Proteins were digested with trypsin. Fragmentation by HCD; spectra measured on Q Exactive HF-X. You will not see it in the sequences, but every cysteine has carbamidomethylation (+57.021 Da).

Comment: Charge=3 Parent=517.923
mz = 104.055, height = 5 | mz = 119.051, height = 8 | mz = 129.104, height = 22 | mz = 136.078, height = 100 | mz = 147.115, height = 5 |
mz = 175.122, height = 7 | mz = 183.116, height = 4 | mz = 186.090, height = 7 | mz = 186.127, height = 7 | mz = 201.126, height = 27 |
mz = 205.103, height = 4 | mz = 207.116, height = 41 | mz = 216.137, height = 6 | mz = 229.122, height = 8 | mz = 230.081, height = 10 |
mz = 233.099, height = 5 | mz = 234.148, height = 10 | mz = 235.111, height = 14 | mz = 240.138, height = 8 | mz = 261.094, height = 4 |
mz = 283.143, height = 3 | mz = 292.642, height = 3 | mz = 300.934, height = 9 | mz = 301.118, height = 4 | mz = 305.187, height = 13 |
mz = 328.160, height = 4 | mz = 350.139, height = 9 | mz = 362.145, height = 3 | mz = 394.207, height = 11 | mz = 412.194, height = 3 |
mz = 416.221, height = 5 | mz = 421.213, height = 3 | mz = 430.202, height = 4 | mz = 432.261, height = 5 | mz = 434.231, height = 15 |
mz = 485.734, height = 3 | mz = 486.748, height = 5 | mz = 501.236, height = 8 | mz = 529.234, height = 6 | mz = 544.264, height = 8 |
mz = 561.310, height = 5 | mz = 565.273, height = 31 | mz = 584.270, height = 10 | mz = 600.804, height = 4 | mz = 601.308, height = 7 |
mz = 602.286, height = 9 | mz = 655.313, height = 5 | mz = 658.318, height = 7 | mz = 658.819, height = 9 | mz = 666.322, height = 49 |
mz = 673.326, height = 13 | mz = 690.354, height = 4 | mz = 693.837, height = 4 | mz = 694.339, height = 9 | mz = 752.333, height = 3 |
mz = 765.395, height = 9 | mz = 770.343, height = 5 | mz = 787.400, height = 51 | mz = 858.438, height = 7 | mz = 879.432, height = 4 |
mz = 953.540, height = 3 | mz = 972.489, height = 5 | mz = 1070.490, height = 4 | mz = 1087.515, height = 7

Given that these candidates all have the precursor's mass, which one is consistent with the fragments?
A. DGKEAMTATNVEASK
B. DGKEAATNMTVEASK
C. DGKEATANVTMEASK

Candidate C. A count of matched b and y ions gives 6 for A, 9 for B and 12 for C.

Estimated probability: 99%
What each peak is:
147.115  y1
234.148  y2
305.187  y3
434.231  y4
565.273  y5
666.322  y6
765.395  y7
879.432  y8
690.354  y13²⁺
430.202  b4
501.236  b5
602.286  b6
673.326  b7
129.104  y1-H2O
216.137  y2-H2O
416.221  y4-H2O
283.143  b3-H2O
584.270  b6-H2O
292.642  b6-H2O²⁺
655.313  b7-H2O
328.160  b7-H2O²⁺
770.343  b8-NH3
485.734  b10-NH3²⁺
362.145  internal-TME
104.055  imm M